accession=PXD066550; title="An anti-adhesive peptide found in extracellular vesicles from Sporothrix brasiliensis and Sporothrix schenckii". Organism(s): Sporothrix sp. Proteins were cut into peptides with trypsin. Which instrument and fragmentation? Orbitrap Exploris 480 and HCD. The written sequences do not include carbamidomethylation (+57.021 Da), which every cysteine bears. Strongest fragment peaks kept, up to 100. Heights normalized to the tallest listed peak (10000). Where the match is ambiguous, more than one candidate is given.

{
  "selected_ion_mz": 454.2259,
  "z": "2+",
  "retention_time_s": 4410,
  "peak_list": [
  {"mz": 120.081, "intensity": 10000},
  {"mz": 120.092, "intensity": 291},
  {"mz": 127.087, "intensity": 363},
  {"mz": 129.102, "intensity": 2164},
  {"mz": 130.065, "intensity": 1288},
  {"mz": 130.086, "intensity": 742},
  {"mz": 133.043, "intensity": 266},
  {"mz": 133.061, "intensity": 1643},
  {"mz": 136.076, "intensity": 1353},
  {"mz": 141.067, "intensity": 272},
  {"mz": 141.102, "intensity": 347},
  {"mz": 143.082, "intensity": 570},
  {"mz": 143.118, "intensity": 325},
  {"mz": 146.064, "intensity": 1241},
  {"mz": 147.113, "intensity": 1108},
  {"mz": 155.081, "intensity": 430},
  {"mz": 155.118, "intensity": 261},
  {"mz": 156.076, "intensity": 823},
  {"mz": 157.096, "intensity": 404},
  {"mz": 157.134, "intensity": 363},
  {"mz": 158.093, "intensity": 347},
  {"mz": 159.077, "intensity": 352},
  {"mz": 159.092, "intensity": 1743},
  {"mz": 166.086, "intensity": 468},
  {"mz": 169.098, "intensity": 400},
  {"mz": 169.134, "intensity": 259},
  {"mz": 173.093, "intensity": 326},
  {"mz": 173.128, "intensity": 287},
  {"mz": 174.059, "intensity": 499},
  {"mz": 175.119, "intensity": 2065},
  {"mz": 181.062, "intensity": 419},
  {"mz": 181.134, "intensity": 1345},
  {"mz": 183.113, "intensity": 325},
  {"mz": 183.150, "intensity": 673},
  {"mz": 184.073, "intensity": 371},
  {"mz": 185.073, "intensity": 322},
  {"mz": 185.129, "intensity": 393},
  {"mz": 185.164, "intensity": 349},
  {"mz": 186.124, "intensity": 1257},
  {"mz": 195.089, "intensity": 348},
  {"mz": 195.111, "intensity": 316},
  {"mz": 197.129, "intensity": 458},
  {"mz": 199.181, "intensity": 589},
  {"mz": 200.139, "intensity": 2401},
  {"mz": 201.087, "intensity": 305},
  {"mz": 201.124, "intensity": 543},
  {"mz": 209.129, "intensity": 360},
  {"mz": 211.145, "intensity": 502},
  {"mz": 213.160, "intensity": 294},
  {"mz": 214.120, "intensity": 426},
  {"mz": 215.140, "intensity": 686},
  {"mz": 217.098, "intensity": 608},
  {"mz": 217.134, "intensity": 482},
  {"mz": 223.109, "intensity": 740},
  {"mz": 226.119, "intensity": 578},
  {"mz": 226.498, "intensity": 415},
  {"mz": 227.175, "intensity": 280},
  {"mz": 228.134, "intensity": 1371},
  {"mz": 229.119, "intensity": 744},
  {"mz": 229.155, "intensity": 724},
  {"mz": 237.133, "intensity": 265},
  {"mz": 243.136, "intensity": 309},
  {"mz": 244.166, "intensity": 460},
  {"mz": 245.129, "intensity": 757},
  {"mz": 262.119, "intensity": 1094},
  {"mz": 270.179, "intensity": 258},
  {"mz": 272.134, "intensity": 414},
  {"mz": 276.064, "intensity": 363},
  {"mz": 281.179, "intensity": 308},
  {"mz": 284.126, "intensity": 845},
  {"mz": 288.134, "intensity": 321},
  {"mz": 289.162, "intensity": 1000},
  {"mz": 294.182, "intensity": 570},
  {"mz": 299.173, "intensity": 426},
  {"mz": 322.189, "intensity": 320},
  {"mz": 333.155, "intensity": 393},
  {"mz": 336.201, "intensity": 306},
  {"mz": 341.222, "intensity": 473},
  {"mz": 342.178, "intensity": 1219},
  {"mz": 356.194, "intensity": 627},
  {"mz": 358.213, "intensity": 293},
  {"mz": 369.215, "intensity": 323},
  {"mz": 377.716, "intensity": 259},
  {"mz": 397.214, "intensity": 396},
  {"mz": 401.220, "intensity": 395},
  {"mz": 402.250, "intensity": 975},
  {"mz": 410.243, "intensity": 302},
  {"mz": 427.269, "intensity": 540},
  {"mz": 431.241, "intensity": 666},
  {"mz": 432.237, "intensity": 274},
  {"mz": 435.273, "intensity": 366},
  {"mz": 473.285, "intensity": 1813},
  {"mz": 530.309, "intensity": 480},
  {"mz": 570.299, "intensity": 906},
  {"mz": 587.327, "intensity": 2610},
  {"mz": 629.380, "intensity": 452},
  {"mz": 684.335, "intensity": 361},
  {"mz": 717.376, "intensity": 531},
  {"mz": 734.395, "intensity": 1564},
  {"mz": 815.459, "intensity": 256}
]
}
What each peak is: y1 +R = 175.12; y2 +N = 289.16; y3 +L = 402.25; y4 +A = 473.29; y5 +N = 587.33; y6 +F = 734.40; b1 +(ac)-M = 174.06; y1-NH3 = 158.09; y2-NH3 = 272.13; y5-NH3 = 570.30; y6-NH3 = 717.38; a1 = 146.06; int. NAL = 299.17; int. FNA = 333.16; imm F = 120.08
Likeliest peptide: (ac)-MFNALNR
Probability correct: 0.99
Modified residues: acetylation on the N-terminus | Elemental formula: C39H62N12O11S | Calculated mass: 906.4382 Da | Matched intensity: 33% | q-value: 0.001 | Neutral mass: 906.437 Da | Order not shown by the fragments: none